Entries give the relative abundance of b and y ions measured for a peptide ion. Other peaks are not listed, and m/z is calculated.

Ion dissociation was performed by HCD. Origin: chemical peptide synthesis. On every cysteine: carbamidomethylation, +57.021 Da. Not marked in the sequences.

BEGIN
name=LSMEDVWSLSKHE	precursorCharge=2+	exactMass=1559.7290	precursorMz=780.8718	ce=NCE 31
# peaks
m=148.060 h=3 y1
m=201.123 h=30 b2
m=285.119 h=77 y2
m=332.164 h=6 b3
m=413.214 h=19 y3
m=443.725 h=2 y7²⁺
m=461.206 h=9 b4
m=493.259 h=3 y8²⁺
m=500.246 h=43 y4
m=550.772 h=7 y9²⁺
m=576.233 h=22 b5
m=613.330 h=24 y5
m=615.293 h=14 y10²⁺
m=675.302 h=10 b6
m=680.814 h=37 y11²⁺
m=700.362 h=73 y6
m=707.345 h=3 b12²⁺
m=724.330 h=35 y12²⁺
m=861.381 h=5 b7
m=886.442 h=100 y7
m=948.413 h=3 b8
m=985.510 h=28 y8
m=1061.497 h=1 b9
m=1100.537 h=38 y9
m=1148.529 h=1 b10
m=1229.580 h=28 y10
m=1276.624 h=1 b11
m=1360.620 h=15 y11
m=1447.652 h=10 y12
END

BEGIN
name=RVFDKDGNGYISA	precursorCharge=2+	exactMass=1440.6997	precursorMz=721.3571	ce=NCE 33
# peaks
m=177.087 h=55 y2
m=256.177 h=22 b2
m=290.171 h=16 y3
m=403.245 h=37 b3
m=518.272 h=100 b4
m=576.775 h=72 b10²⁺
m=633.317 h=35 b11²⁺
m=646.367 h=37 b5
m=676.833 h=22 b12²⁺
m=761.394 h=89 b6
m=932.458 h=19 b8
m=989.480 h=28 b9
m=1152.543 h=57 b10
END

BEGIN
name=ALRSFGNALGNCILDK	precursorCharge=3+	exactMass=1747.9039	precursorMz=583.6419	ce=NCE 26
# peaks
m=147.113 h=5 y1
m=185.128 h=1 b2
m=262.140 h=7 y2
m=373.701 h=8 b7²⁺
m=375.224 h=7 y3
m=381.694 h=1 y6²⁺
m=409.219 h=21 b8²⁺
m=410.205 h=4 y7²⁺
m=465.761 h=3 b9²⁺
m=466.747 h=7 y8²⁺
m=488.308 h=3 y4
m=494.272 h=1 b10²⁺
m=502.266 h=1 y9²⁺
m=631.309 h=3 b12²⁺
m=632.352 h=4 b6
m=648.339 h=7 y5
m=661.332 h=1 y12²⁺
m=746.394 h=20 b7
m=762.381 h=14 y6
m=782.899 h=3 y14²⁺
m=817.432 h=61 b8
m=819.403 h=100 y7
m=930.516 h=7 b9
m=932.487 h=20 y8
m=987.537 h=1 b10
m=1003.524 h=3 y9
END

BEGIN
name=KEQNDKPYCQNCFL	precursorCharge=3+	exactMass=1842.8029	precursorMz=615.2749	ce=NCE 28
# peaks
m=132.102 h=59 y1
m=279.170 h=46 y2
m=500.246 h=5 b4
m=502.246 h=13 b8²⁺
m=582.261 h=19 b9²⁺
m=646.290 h=21 b10²⁺
m=703.312 h=55 b11²⁺
m=729.811 h=7 y11²⁺
m=743.368 h=8 b6
m=783.327 h=100 b12²⁺
m=856.861 h=41 b13²⁺
END

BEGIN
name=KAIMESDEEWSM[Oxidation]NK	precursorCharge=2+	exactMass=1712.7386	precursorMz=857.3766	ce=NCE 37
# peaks
m=147.113 h=48 y1
m=200.139 h=45 b2
m=261.156 h=100 y2
m=313.223 h=54 b3
m=408.191 h=25 y3
m=444.264 h=18 b4
m=495.223 h=39 y4
m=573.307 h=9 b5
m=681.302 h=17 y5
m=1033.451 h=19 b9
m=1141.447 h=8 y9
m=1270.489 h=6 y10
m=1401.530 h=10 y11
END

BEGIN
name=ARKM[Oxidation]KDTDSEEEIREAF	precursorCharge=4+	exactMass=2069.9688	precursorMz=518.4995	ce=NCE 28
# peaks
m=166.086 h=93 y1
m=237.123 h=6 y2
m=316.189 h=2 b5²⁺
m=318.179 h=4 y5²⁺
m=373.703 h=3 b6²⁺
m=393.521 h=12 b10³⁺
m=424.226 h=3 b7²⁺
m=436.535 h=11 b11³⁺
m=481.740 h=22 b8²⁺
m=503.276 h=3 b4
m=522.267 h=34 y4
m=525.256 h=35 b9²⁺
m=569.277 h=13 b14³⁺
m=589.777 h=80 b10²⁺
m=612.292 h=53 b15³⁺
m=635.351 h=51 y5
m=635.971 h=100 b16³⁺
m=654.298 h=52 b11²⁺
m=718.820 h=33 b12²⁺
m=746.398 h=5 b6
m=764.394 h=31 y6
m=893.436 h=13 y7
END